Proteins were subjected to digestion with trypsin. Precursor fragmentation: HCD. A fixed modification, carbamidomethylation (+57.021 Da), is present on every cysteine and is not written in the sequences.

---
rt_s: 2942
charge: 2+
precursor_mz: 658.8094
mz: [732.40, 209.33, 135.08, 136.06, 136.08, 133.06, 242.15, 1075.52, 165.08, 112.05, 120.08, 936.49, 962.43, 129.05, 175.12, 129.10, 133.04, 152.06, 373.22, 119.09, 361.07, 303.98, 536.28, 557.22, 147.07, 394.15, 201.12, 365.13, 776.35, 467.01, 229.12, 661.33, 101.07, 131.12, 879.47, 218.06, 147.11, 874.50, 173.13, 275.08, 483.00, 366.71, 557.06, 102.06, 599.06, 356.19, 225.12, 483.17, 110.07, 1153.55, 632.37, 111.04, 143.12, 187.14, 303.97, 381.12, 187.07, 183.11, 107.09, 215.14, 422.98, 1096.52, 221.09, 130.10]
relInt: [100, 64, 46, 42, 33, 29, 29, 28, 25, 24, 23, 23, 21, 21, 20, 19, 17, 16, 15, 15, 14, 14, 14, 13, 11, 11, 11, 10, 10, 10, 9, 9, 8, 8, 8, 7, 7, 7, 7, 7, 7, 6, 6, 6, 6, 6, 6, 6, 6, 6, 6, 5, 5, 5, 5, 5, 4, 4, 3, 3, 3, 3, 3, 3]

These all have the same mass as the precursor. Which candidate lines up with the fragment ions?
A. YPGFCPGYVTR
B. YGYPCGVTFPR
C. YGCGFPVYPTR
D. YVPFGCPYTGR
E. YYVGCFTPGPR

The peptide is YGCGFPVYPTR (C). b and y ions matched: 2 for A, 4 for B, 11 for C, 2 for D and 2 for E.

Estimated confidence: 0.99
Fragment assignments:
y1 +R	175.12
y3 +PT	373.22
y4 +Y	536.28
y6 +PV	732.40
y6²⁺	366.71
y7 +F	879.47
y8 +G	936.49
y9 +C	1096.52
y10 +G	1153.55
b2 +YG	221.09
b3 +C	381.12
y3-NH3	356.19
int(GCG)	275.08
int(CGF)	365.13
immonium F	120.08
immonium C(cam)	133.04
immonium Y	136.08